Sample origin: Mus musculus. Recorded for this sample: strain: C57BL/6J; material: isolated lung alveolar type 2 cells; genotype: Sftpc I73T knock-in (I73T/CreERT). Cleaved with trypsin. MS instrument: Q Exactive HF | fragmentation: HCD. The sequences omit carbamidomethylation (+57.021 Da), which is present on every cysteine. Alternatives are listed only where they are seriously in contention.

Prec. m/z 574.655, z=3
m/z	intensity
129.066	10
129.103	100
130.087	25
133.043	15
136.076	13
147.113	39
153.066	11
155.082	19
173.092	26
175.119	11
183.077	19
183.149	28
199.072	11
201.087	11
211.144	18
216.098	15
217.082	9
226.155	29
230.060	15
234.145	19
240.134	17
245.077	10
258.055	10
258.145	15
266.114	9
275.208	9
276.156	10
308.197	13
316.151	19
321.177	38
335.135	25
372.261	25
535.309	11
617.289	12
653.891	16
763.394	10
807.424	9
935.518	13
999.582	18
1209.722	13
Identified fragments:
147.113 → y1 +K
275.208 → y2 +K
372.261 → y3 +P
999.582 → y8
1209.722 → y10 +PI
653.891 → y11 2+ +P
201.087 → b2 +EA
129.103 → y1-H2O
130.087 → y1-NH3
183.077 → b2-H2O
173.092 → a2
308.197 → int(PPI)
Possible identities:
#1 EATNPPIIQEEKPKK | 99%
Formula: C76H128N20O25
Monoisotopic mass: 1720.9359 Da
Matched intensity: 42%
Organism: Mus musculus
Residues the ladder does not order: E1-A2, T3-N4, P6-I7, I8-K12